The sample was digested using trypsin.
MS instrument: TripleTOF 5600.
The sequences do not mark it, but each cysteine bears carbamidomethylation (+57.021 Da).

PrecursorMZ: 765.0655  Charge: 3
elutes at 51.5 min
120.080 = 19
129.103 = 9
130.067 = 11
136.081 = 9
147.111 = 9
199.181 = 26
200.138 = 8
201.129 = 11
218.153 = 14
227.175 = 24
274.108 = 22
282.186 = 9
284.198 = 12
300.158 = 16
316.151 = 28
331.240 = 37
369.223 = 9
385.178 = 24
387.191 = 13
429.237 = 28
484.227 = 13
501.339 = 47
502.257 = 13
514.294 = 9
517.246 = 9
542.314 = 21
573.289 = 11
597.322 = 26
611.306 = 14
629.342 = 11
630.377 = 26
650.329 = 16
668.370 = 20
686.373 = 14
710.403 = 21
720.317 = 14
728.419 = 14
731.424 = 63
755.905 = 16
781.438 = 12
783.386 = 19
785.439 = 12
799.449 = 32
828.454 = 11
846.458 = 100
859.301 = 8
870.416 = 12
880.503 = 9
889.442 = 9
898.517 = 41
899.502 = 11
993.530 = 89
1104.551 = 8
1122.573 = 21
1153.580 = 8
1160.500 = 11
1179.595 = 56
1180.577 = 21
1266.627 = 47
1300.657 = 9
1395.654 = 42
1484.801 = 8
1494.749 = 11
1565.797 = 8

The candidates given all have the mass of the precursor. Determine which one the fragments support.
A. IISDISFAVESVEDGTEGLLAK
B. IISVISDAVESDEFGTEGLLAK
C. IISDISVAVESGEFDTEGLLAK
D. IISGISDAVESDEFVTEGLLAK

C fits best. A count of matched b and y ions gives 10 for A, 16 for B, 23 for C and 8 for D.

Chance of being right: 99%
Annotation: 147.111 = y1, 218.153 = y2, 331.240 = y3, 501.339 = y5, 630.377 = y6, 731.424 = y7, 846.458 = y8, 993.530 = y9, 1122.573 = y10, 1179.595 = y11, 1266.627 = y12, 1395.654 = y13, 1494.749 = y14, 1565.797 = y15, 783.386 = y15^2+, 227.175 = b2, 429.237 = b4, 542.314 = b5, 629.342 = b6, 728.419 = b7, 799.449 = b8, 898.517 = b9, 1300.657 = b13, 129.103 = y1-18, 200.138 = y2-18, 828.454 = y8-18, 1104.551 = y10-18, 710.403 = b7-18, 781.438 = b8-18, 880.503 = b9-18, 199.181 = a2, 284.198 = internal GLL, 300.158 = internal AVE, 316.151 = internal ISD, 120.080 = imm(F)